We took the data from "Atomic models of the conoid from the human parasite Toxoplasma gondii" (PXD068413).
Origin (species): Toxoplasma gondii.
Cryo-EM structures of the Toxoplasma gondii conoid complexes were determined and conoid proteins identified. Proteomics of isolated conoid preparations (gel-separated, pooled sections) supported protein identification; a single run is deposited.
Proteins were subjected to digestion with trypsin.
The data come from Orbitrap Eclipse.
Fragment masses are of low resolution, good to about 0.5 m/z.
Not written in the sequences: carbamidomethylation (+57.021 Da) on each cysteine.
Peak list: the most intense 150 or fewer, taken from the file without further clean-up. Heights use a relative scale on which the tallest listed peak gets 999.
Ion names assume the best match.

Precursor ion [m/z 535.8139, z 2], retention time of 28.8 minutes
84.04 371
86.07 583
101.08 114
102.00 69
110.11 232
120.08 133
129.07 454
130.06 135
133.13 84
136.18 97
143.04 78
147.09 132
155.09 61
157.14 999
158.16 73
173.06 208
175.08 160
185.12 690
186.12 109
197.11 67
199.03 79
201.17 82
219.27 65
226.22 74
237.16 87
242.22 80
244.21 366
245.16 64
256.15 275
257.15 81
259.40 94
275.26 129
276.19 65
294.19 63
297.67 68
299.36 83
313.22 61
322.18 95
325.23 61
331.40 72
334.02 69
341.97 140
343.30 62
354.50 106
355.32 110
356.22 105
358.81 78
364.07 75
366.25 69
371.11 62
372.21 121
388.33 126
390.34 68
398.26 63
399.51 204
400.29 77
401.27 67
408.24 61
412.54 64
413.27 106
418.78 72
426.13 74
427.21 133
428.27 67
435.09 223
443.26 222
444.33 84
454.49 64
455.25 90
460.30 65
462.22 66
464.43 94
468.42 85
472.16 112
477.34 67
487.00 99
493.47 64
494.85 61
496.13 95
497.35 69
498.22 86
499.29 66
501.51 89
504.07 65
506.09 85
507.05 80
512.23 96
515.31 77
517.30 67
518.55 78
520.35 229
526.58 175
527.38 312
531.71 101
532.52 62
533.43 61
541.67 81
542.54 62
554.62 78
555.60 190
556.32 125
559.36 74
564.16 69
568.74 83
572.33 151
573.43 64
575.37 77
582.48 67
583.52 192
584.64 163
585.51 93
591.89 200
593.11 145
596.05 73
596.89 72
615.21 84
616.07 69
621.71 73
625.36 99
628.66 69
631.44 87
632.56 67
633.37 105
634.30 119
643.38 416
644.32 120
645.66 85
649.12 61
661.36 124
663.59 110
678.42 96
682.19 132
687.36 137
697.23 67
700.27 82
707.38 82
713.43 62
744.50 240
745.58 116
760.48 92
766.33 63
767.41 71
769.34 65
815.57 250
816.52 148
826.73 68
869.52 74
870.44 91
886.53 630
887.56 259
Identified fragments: L/I immonium 86.07, y1-H2O 129.07, y1 147.09, a2 157.14, b2 185.12, y2-H2O 226.22, y2 244.21, b3 256.15, y3 372.21, b5 428.27, y4 443.26, y4 M+1 444.33, b6 515.31, y5 556.32, y6-H2O 625.36, y6 643.38, y6 M+1 644.32, y7 744.50, y7 M+1 745.58, y8 815.57, y8 M+1 816.52, y9-NH3 869.52, y9 886.53, y9 M+1 887.56
Candidate sequences:
- ALAATSLAQPK | very strong
Modified residues: none | Theoretical neutral mass: 1069.6132 Da | Precursor error: +0.1 ppm | Matched intensity: 35% | Bonds covered: 9 of 10 | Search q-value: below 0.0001 | Protein match: Eukaryotic translation initiation factor 2A (TGME49_204160, S8GDZ2) | Protein's organism: Toxoplasma gondii | Observed mass: 1069.613 Da | Order not shown by the fragments: A1-L2